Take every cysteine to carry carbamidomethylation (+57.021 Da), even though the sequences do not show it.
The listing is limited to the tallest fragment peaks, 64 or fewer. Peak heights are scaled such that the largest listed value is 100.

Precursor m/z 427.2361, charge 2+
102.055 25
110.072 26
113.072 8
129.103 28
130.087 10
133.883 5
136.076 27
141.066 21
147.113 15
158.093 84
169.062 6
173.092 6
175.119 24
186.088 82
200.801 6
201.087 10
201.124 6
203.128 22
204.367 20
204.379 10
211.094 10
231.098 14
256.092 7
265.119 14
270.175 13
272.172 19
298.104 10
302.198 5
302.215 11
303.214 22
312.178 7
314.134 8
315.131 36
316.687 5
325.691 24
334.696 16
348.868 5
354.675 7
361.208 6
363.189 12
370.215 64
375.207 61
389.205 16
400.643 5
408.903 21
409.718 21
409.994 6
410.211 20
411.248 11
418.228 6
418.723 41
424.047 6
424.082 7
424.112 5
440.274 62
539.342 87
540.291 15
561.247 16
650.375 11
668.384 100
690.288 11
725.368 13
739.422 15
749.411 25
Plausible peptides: {"NAKEHVR": "95%"}
PTMs: none
Mass error: +1.2 ppm
Bonds covered: 5 of 6
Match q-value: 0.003
From protein: Zinc finger homeobox protein 4 (ZFHX4, Q86UP3)
Protein positions: 3433-3439
Observed mass: 852.458 Da
Residues whose order the peaks leave open: H5-V6
What each peak is: y1+ at 175.119 | y3+ at 411.248 | y4+ at 540.291 | y5+ at 668.384 | y5++ at 334.696 | y6+ at 739.422 | y6++ at 370.215 | b2+ at 186.088 | y5-H2O+ at 650.375 | y5-H2O++ at 325.691 | y6-H2O++ at 361.208 | b2-NH3+ at 169.062 | a2+ at 158.093 | precursor-H2O++ at 418.228 | precursor-NH3++ at 418.723 | imm E at 102.055 | imm H at 110.072

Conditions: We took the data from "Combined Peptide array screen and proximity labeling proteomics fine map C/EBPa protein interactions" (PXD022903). Origin (species): Homo sapiens. Conditions of this sample: strain: NB4; material: cells; extract: neutravidin pulldown of biotinylated proteins; method: BioID, label-free DDA, Q Exactive HF-X. The digesting enzyme was trypsin. Tandem mass spectra were obtained by HCD.